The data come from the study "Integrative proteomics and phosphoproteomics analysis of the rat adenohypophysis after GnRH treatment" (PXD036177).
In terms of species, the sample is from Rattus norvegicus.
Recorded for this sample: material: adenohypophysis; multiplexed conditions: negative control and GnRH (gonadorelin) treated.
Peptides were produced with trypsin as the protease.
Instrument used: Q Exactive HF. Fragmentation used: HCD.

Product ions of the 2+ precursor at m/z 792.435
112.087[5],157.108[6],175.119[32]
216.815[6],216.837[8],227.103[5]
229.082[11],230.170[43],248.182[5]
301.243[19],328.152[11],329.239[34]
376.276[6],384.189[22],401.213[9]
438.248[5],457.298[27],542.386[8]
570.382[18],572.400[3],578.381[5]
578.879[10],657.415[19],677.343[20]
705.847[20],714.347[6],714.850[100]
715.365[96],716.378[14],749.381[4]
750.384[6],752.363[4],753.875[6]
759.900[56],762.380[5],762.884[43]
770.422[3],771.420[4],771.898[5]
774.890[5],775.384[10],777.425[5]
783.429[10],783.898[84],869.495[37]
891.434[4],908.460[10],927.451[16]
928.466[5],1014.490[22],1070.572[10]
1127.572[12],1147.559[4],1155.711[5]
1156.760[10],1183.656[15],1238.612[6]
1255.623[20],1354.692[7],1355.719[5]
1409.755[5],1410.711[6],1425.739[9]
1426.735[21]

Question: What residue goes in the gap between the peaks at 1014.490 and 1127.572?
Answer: The interval measures 113.082 and matches leucine or isoleucine (L/I), residue mass 113.084.

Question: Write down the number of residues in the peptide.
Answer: 13 residues long.

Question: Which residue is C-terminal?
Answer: Arginine (R).

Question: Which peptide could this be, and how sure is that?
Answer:
1) (tmt)-VQISPDSGGLPER: confident, 99%

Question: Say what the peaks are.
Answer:
112.087,imm. R-NH3
157.108,y_1-H2O
175.119,y_1
227.103,int(PE)
230.170,cleaved tag
301.243,a_1
329.239,b_1
384.189,y_3-NH3
401.213,y_3
457.298,b_2
542.386,a_3
570.382,b_3
657.415,b_4
783.429,prec-H2O^2
869.495,b_6
927.451,y_9
1014.490,y_10
1070.572,b_9
1127.572,y_11
1183.656,b_10
1238.612,y_12-NH3
1255.623,y_12
1409.755,b_12

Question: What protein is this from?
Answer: Far upstream element-binding protein 2 (Khsrp, Q99PF5), residues 179 to 191.